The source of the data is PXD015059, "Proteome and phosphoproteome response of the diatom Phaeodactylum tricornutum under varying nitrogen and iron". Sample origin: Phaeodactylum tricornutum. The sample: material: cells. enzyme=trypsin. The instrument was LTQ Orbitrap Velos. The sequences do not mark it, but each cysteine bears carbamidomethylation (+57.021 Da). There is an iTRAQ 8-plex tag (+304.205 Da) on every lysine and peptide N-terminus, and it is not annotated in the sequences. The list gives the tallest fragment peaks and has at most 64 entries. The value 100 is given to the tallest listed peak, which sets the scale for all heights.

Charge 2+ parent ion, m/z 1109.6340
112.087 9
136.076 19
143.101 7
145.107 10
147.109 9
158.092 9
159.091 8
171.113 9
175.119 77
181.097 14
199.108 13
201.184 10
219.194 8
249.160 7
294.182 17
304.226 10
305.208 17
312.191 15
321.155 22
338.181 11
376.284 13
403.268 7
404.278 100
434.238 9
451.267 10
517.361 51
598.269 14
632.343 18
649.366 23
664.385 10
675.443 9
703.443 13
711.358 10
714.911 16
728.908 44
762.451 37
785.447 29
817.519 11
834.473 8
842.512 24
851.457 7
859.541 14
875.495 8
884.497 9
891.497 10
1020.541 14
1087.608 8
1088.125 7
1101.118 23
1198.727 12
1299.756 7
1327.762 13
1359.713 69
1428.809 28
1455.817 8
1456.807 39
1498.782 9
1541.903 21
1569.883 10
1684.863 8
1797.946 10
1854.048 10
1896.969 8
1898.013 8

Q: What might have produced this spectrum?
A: VLWRPIEEELPTLYR
Match confidence: 99%

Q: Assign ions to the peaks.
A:
- 404.278: b1
- 175.119: y1
- 1359.713: y11
- 517.361: b2
- 728.908: b9^2+
- 1456.807: b9
- 762.451: y6
- 785.447: b10^2+
- 1428.809: a9
- 842.512: b4-NH3
- 1101.118: prec-NH3^2+
- 649.366: y5
- 321.155: y2-NH3
- 1541.903: a10
- 136.076: Y immonium
- 632.343: y5-NH3
- 294.182: int(LPT-H2O)
- 312.191: int(LPT)
- 598.269: int(PIEEE)
- 181.097: int(PT-H2O)
- 859.541: b4
- 1020.541: y8
- 703.443: b3
- 376.284: a1
- 199.108: int(PT)
- 1327.762: b8
- 1198.727: b7
- 338.181: y2
- 1569.883: b10
- 1797.946: y14-NH3
- 451.267: y3
- 711.358: int(PIEEEL)
- 891.497: y7
- 664.385: b8^2+
- 675.443: a3
- 112.087: R-NH3 immonium
- 884.497: b12^2+
- 434.238: y3-NH3
- 171.113: int(PT-CO)
- 1498.782: y12-NH3
- 158.092: y1-NH3
- 159.091: W immonium
- 875.495: b12-H2O^2+
- 1684.863: y13-NH3
- 851.457: y13^2+

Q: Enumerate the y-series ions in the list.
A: y1, y2, y3, y5, y6, y7, y8, y11 and y13.

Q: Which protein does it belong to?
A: Prohibitin (PTTT1_LOCUS23297, A0A8J9S9C4), residues 95 to 109; it is shared, with other genes numbering 1.